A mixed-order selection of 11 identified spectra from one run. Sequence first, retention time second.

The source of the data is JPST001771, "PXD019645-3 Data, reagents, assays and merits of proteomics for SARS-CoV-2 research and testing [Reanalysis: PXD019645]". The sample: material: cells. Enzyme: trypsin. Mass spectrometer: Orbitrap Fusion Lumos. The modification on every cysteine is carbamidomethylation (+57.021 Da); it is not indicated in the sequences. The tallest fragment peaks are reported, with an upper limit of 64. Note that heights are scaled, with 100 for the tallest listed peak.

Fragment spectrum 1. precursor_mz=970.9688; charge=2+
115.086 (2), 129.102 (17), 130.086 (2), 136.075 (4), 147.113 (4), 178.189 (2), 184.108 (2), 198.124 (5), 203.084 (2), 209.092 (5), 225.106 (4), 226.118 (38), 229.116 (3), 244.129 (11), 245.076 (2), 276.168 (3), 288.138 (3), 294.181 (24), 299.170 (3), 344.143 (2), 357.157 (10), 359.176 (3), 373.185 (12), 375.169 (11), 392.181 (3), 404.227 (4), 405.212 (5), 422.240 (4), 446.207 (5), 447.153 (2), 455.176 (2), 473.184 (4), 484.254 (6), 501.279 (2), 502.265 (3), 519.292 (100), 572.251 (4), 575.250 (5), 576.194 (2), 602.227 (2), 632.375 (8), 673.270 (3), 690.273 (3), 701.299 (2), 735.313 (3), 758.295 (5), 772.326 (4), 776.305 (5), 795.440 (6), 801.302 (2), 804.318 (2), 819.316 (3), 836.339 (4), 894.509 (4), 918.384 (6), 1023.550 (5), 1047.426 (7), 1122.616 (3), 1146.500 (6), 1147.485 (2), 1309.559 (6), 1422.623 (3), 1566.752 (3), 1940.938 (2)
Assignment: DKMAEDEVEVYIPQFK
Chance of being right: 99%
Peak identities: y1-H2O = 129.102, y1-NH3 = 130.086, imm. Y = 136.075, y1 = 147.113, int. MA = 203.084, b2-H2O = 226.118, int. EV = 229.116, b2 = 244.129, int. ED = 245.076, y2-H2O = 276.168, y2 = 294.181, int. DEV = 344.143, b3-H2O = 357.157, int. PQF = 373.185, b3 = 375.169, int. EVY = 392.181, y3-H2O = 404.227, y3-NH3 = 405.212, y3 = 422.240, b4 = 446.207, int. MAED = 447.153, int. EDEV = 473.184, y4-H2O = 501.279, y4-NH3 = 502.265, y4 = 519.292, b5 = 575.250, y5 = 632.375, b6 = 690.273, y6 = 795.440, b7-H2O = 801.302, b7 = 819.316, y7 = 894.509, b8 = 918.384, y8 = 1023.550, b9 = 1047.426, y9 = 1122.616, b10 = 1146.500, b11 = 1309.559, y13 = 1566.752, prec = 1940.938
tR = 12.9 min

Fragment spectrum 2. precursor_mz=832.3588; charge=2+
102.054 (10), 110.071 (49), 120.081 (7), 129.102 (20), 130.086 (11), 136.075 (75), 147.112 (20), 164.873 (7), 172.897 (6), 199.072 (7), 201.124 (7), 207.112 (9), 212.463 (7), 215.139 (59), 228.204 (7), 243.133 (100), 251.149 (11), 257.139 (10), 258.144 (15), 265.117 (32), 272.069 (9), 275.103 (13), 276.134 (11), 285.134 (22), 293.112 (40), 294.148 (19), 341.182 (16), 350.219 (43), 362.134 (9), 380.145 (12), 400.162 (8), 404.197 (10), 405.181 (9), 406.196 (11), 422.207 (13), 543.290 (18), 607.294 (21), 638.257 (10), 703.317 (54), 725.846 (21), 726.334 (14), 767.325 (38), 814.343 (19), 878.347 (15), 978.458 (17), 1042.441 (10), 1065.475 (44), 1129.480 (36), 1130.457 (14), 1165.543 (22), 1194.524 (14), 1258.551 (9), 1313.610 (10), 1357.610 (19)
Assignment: LEYESFQCGQQM(ox)K
Chance of being right: 99%
Peak identities: imm. E = 102.054, imm. F = 120.081, y1-H2O = 129.102, y1-NH3 = 130.086, imm. Y = 136.075, y1 = 147.112, a2 = 215.139, b2 = 243.133, y2 = 294.148, int. YES-H2O = 362.134, int. YES = 380.145, y3-H2O = 404.197, y3-NH3 = 405.181, b3 = 406.196, y3 = 422.207, y5-CH4SO = 543.290, y5 = 607.294, y6-CH4SO = 703.317, y6 = 767.325, y7-NH3 = 878.347, y8 = 1042.441, y9-CH4SO = 1065.475, y9 = 1129.480, y10-CH4SO = 1194.524
tR = 7.3 min

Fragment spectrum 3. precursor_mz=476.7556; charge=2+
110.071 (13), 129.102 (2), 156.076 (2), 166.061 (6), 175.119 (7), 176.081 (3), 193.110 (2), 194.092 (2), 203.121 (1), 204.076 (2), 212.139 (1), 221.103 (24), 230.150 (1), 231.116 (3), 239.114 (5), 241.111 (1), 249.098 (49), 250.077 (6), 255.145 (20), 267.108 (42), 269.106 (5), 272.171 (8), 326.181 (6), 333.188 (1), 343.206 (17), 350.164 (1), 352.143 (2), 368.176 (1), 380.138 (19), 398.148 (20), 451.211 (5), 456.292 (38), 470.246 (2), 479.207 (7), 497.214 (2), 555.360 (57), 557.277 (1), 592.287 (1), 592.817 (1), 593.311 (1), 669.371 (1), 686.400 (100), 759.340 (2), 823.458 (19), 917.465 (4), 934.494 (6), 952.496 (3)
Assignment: EHMVLAPR
Chance of being right: 99%
Peak identities: imm. H = 110.071, y1 = 175.119, int. MV-CO = 203.121, int. MV = 231.116, a2 = 239.114, int. HM-CO = 241.111, b2-H2O = 249.098, y2-NH3 = 255.145, b2 = 267.108, int. HM = 269.106, y2 = 272.171, y3-NH3 = 326.181, y3 = 343.206, int. HMV = 368.176, b3-H2O = 380.138, b3 = 398.148, y4 = 456.292, b4-H2O = 479.207, b4 = 497.214, y5 = 555.360, b5-H2O = 592.287, y6-NH3 = 669.371, y6 = 686.400, y7 = 823.458, prec = 952.496
tR = 4.9 min

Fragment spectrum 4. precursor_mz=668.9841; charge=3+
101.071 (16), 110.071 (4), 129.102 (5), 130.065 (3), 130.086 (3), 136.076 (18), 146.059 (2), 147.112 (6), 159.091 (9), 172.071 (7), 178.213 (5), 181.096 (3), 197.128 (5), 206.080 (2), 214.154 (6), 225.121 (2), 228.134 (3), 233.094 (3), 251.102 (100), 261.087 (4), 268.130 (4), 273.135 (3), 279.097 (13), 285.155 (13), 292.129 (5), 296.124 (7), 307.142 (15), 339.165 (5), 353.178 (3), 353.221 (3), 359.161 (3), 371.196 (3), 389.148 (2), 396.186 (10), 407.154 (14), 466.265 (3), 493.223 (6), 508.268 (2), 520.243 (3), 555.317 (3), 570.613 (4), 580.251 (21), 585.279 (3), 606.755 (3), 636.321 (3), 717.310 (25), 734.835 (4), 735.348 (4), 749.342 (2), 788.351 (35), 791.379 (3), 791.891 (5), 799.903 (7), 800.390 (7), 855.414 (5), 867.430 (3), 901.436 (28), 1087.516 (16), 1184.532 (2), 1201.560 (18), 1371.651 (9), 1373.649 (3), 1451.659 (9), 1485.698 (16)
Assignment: DYQLNGLNWLAHSWCK
Chance of being right: 99%
Peak identities: imm. Q = 101.071, imm. H = 110.071, y1-H2O = 129.102, y1-NH3 = 130.086, imm. Y = 136.076, y1 = 147.112, imm. W = 159.091, int. NG = 172.071, int. LN = 228.134, a2 = 251.102, b2-H2O = 261.087, b2 = 279.097, int. LNG = 285.155, int. YQ = 292.129, y2 = 307.142, y5^2 = 359.161, b3-H2O = 389.148, b3 = 407.154, y3 = 493.223, int. WLAH = 508.268, b4 = 520.243, y4 = 580.251, y5 = 717.310, y12-NH3^2 = 734.835, y6 = 788.351, y13-NH3^2 = 791.379, y13^2 = 799.903, y14-NH3^2 = 855.414, y7 = 901.436, y8 = 1087.516, y9-NH3 = 1184.532, y9 = 1201.560, y11 = 1371.651, y12 = 1485.698
tR = 14.6 min

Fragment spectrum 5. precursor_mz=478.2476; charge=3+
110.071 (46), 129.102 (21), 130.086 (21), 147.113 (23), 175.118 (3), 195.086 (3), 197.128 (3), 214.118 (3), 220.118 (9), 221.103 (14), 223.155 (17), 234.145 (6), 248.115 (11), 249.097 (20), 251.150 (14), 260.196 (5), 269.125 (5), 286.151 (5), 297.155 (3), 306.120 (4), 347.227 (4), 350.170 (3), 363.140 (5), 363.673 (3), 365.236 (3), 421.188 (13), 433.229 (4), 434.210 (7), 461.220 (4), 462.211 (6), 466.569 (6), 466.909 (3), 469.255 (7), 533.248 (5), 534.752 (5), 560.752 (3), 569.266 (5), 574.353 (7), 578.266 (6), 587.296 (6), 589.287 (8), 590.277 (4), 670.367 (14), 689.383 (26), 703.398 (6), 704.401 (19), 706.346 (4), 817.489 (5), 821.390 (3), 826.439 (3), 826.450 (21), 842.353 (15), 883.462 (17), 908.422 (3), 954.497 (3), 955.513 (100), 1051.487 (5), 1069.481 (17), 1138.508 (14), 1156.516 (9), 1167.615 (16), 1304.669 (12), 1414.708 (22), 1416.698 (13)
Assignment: QHGGVAGHDLNSLK
Chance of being right: 99%
Peak identities: imm. H = 110.071, y1-H2O = 129.102, y1-NH3 = 130.086, y1 = 147.113, int. HG = 195.086, int. GGV = 214.118, b2-H2O = 248.115, b2-NH3 = 249.097, y2 = 260.196, b3-NH3 = 306.120, y3 = 347.227, b4-NH3 = 363.140, b8-H2O^2 = 363.673, b9-H2O^2 = 421.188, y8-H2O^2 = 433.229, b5-H2O = 461.220, b5-NH3 = 462.211, b6-NH3 = 533.248, b11-H2O^2 = 534.752, y5 = 574.353, b12-H2O^2 = 578.266, b7-H2O = 589.287, y6 = 689.383, y7 = 826.439, b9-NH3 = 842.353, y8 = 883.462, y9 = 954.497, b11-NH3 = 1069.481, b12-NH3 = 1156.516, y12 = 1167.615, y13 = 1304.669
tR = 4.1 min

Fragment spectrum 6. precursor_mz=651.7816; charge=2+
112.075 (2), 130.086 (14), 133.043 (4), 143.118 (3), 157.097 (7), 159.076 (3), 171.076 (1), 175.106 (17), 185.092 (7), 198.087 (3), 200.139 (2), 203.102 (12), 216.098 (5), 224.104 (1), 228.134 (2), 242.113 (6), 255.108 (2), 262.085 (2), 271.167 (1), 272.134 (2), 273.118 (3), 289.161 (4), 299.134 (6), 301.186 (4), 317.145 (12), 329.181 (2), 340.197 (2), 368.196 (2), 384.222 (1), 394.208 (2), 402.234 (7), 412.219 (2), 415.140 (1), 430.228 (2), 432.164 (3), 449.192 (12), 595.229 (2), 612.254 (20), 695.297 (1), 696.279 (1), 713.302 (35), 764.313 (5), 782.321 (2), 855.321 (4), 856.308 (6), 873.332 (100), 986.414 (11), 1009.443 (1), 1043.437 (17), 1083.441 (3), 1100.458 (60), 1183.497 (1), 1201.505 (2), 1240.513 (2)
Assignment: TTGGICTYCNR
Chance of being right: 99%
Peak identities: imm. C(cam) = 133.043, int. TG = 159.076, a2 = 175.106, b2-H2O = 185.092, int. TGG-H2O = 198.087, b2 = 203.102, int. TGG = 216.098, int. GGI = 228.134, b3-H2O = 242.113, int. CT = 262.085, y2-NH3 = 272.134, y2 = 289.161, b4-H2O = 299.134, b4 = 317.145, int. TGGI = 329.181, a5 = 402.234, b5-H2O = 412.219, b5 = 430.228, y3-NH3 = 432.164, y3 = 449.192, y4-NH3 = 595.229, y4 = 612.254, y5-H2O = 695.297, y5-NH3 = 696.279, y5 = 713.302, y6-H2O = 855.321, y6-NH3 = 856.308, y6 = 873.332, y7 = 986.414, y8 = 1043.437, y9-NH3 = 1083.441, y9 = 1100.458, y10-H2O = 1183.497, y10 = 1201.505
tR = 5.0 min

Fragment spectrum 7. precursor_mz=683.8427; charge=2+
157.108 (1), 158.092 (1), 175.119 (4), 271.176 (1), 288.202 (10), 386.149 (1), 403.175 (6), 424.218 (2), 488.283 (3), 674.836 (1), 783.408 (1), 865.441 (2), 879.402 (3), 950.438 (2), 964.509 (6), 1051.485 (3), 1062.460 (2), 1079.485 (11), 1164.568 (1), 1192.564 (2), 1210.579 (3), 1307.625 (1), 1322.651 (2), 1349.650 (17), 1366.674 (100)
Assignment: RMDVFTEAELR
Chance of being right: 99%
Peak identities: y1-H2O = 157.108, y1-NH3 = 158.092, y1 = 175.119, y2-NH3 = 271.176, y2 = 288.202, b3-NH3 = 386.149, b3 = 403.175, y7-H2O^2 = 424.218, y4 = 488.283, prec-H2O^2 = 674.836, y7 = 865.441, b7 = 879.402, b8 = 950.438, y8 = 964.509, a9 = 1051.485, b9-NH3 = 1062.460, b9 = 1079.485, a10 = 1164.568, b10 = 1192.564, y10 = 1210.579, prec = 1366.674
tR = 9.2 min

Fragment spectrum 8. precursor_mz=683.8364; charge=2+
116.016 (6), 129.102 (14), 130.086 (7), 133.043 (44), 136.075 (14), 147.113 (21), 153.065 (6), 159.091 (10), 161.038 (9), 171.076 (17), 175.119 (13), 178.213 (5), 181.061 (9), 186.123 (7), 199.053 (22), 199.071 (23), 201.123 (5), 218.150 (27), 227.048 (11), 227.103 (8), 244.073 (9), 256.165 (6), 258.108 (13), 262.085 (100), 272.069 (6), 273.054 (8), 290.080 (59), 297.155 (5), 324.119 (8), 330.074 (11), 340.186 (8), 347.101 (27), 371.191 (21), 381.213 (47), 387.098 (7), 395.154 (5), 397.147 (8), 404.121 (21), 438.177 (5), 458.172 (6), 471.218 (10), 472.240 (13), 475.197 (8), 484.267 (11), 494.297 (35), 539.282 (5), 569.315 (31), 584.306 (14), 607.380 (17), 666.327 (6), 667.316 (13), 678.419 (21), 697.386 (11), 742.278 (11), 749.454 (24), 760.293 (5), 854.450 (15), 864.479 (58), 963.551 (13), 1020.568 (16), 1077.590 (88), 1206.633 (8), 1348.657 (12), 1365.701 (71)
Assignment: CEGGVDAALLYAK
Chance of being right: 99%
Peak identities: y1-H2O = 129.102, y1-NH3 = 130.086, a1 = 133.043, imm. Y = 136.075, y1 = 147.113, y2-NH3 = 201.123, y2 = 218.150, int. AAL = 256.165, int. DAA = 258.108, a2 = 262.085, b2-H2O = 272.069, b2 = 290.080, b3 = 347.101, int. DAAL = 371.191, y3 = 381.213, b4 = 404.121, y4 = 494.297, y5 = 607.380, y6 = 678.419, b8-H2O = 742.278, y7 = 749.454, b8 = 760.293, y8 = 864.479, y9 = 963.551, y10 = 1020.568, y11 = 1077.590, y12 = 1206.633
tR = 10.4 min

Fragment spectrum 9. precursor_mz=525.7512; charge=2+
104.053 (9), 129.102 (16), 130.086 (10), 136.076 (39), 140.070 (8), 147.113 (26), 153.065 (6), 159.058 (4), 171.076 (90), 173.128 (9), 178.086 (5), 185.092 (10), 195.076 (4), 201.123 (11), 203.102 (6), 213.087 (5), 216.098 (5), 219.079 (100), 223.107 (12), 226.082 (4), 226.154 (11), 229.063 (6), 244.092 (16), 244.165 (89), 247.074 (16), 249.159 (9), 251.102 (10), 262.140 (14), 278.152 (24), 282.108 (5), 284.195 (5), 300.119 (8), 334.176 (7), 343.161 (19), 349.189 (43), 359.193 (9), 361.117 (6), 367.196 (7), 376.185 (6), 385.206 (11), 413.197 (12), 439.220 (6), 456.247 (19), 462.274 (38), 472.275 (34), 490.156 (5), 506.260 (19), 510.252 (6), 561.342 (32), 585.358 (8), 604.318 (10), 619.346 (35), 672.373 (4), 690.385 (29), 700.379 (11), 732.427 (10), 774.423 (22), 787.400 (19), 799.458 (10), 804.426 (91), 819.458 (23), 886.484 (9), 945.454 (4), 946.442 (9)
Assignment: DMNEVLAMK
Chance of being right: 99%
Peak identities: imm. M = 104.053, y1-H2O = 129.102, y1-NH3 = 130.086, y1 = 147.113, a2 = 219.079, b2-H2O = 229.063, b2 = 247.074, y2 = 278.152, int. VLA = 284.195, int. NEV = 343.161, y3 = 349.189, b3 = 361.117, int. NEVL = 456.247, y4 = 462.274, b4 = 490.156, y5 = 561.342, y6-H2O = 672.373, y6 = 690.385, y7-NH3 = 787.400, y7 = 804.426
tR = 10.5 min

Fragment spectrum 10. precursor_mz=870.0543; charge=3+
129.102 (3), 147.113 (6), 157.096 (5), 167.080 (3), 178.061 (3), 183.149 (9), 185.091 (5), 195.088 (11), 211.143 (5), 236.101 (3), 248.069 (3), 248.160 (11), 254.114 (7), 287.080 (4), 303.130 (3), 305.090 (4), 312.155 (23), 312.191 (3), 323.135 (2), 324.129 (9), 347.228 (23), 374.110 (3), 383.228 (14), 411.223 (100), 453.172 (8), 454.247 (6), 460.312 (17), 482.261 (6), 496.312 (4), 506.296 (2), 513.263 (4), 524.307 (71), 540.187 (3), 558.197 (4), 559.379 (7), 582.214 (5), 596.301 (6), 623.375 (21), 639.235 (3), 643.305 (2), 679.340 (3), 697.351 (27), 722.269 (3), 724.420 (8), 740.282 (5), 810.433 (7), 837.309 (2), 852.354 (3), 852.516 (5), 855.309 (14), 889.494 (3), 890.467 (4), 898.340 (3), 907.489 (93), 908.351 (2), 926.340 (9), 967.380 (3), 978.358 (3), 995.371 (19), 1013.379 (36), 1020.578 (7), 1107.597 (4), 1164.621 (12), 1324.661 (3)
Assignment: GHEEEGTDASPSSCGSLPITNSFTK
Chance of being right: 99%
Peak identities: y1-H2O = 129.102, y1 = 147.113, int. SP-CO = 157.096, int. SP-H2O = 167.080, int. LP-CO = 183.149, int. SP = 185.091, b2 = 195.088, int. LP = 211.143, int. SC = 248.069, y2 = 248.160, int. SCG-H2O = 287.080, int. TNS = 303.130, int. SCG = 305.090, int. PIT = 312.191, b3 = 324.129, b4 = 453.172, y8^2 = 454.247, y4 = 482.261, int. PITNS = 513.263, b5 = 582.214, y5 = 596.301, b6 = 639.235, y6-H2O = 679.340, y6 = 697.351, b7-H2O = 722.269, b7 = 740.282, y7 = 810.433, b8-H2O = 837.309, b8 = 855.309, y8-NH3 = 890.467, y8 = 907.489, b9 = 926.340, b10-H2O = 995.371, b10 = 1013.379, y9 = 1020.578, y10 = 1107.597, y11 = 1164.621, y12 = 1324.661
tR = 9.2 min

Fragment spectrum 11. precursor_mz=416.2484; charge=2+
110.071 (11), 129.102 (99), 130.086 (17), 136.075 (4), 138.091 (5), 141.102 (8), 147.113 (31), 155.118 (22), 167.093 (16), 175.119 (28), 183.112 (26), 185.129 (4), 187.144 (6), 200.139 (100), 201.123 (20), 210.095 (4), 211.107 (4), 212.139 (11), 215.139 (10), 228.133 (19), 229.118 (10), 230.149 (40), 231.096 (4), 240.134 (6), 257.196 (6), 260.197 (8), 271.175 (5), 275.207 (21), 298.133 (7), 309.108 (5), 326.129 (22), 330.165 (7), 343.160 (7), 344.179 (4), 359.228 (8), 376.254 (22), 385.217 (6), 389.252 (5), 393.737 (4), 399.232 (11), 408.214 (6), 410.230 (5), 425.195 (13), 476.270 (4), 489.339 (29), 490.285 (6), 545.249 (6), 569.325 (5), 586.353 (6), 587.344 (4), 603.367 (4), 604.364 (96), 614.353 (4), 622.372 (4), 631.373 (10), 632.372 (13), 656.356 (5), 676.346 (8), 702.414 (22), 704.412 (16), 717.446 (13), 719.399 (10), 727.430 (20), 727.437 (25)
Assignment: NLDITKK
Chance of being right: 99%
Peak identities: y1-H2O = 129.102, y1-NH3 = 130.086, y1 = 147.113, int. IT-CO = 187.144, a2 = 200.139, int. LD-CO = 201.123, b2-NH3 = 211.107, int. TK-H2O = 212.139, int. IT = 215.139, b2 = 228.133, int. LD = 229.118, int. TK = 230.149, y2-H2O = 257.196, y2 = 275.207, int. DIT = 330.165, b3 = 343.160, y6^2 = 359.228, y3 = 376.254, y4 = 489.339, y5-H2O = 586.353, y5-NH3 = 587.344, y5 = 604.364, y6 = 717.446
tR = 3.3 min